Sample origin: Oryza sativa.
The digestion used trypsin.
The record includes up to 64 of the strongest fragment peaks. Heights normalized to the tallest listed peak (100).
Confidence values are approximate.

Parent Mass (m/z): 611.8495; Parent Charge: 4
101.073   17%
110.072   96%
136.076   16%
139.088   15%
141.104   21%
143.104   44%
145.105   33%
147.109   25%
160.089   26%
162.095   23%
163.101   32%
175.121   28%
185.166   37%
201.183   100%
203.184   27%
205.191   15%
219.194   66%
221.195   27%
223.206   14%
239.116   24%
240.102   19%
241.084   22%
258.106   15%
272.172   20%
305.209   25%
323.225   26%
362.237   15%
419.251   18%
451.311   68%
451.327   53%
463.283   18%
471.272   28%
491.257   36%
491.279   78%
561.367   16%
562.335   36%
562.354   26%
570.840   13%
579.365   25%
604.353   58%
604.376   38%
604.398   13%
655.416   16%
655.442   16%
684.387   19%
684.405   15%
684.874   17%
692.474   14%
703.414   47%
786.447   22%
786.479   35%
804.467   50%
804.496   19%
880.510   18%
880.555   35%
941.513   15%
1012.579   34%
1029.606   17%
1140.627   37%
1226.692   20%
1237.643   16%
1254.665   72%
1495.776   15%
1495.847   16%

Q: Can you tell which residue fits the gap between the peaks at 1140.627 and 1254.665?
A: Here the gap is 114.038, a match for asparagine (N) with its residue mass of 114.043.

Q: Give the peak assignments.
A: 451.311 = y1, 579.365 = y2, 692.474 = y3, 362.237 = b1, 491.279 = b2, 604.353 = b3, 804.467 = b5, 471.272 = b6^2+, 1012.579 = b7, 1140.627 = b8, 1254.665 = b9, 684.387 = b10^2+, 1495.847 = b11, 561.367 = y2-H2O, 562.354 = y2-NH3, 786.479 = b5-H2O, 1237.643 = b9-NH3, 463.283 = a2, 101.073 = imm Q, 110.072 = imm H

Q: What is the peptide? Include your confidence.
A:
1. [+304.2054]-GEIVTHAQNLQQELQK[+304.2054] (0.99)

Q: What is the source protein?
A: Alanine aminotransferase 2 (OsJ_25140, B9FU86), residues 87 to 102.

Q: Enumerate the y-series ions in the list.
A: y1, y2 and y3.

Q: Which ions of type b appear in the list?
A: b1, b2, b3, b5, b6, b7, b8, b9, b10 and b11.